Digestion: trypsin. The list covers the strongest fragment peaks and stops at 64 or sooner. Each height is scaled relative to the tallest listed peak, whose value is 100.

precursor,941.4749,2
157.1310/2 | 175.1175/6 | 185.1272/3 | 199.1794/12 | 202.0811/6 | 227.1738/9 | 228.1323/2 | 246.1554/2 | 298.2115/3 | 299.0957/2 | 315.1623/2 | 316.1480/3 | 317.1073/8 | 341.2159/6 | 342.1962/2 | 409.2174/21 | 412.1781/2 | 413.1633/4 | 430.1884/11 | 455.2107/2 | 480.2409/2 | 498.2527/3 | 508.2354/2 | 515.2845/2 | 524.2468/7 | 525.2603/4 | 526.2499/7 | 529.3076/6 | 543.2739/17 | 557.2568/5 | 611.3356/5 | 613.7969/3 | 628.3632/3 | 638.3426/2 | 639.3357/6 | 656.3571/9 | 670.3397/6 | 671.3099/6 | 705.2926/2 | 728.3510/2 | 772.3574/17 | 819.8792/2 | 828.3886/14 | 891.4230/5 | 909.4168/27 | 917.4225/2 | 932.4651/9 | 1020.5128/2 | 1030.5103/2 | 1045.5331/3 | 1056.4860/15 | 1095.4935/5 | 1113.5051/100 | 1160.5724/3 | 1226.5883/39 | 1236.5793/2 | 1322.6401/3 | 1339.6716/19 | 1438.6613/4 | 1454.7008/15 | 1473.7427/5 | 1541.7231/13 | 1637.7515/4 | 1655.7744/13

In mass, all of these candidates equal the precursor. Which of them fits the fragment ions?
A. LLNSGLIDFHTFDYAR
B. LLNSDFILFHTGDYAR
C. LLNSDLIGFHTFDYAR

C; LLNSDLIGFHTFDYAR. The number of matched b and y ions is 15 for A, 14 for B and 22 for C.

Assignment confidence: 99%
Annotated peaks: 175.12 is y1, 199.18 is a2, 202.08 is NS internal, 227.17 is b2, 228.13 is LN internal, 246.16 is y2, 299.10 is NSD-H2O internal, 315.16 is LNS internal, 316.15 is SDL internal, 317.11 is NSD internal, 341.22 is b3, 409.22 is y3, 430.19 is LNSD internal, 524.25 is y4, 525.26 is b5-H2O, 526.25 is b5-NH3, 543.27 is b5, 557.26 is y9(2+), 613.80 is y10(2+), 628.36 is a6, 638.34 is b6-H2O, 639.34 is b6-NH3, 656.36 is b6, 670.34 is y11(2+), 671.31 is y5, 772.36 is y6, 819.88 is y14-NH3(2+), 828.39 is y14(2+), 909.42 is y7, 932.47 is precursor-H2O(2+), 1056.49 is y8, 1095.49 is y9-H2O, 1113.51 is y9, 1226.59 is y10, 1322.64 is y11-NH3, 1339.67 is y11, 1454.70 is y12, 1541.72 is y13, 1637.75 is y14-H2O, 1655.77 is y14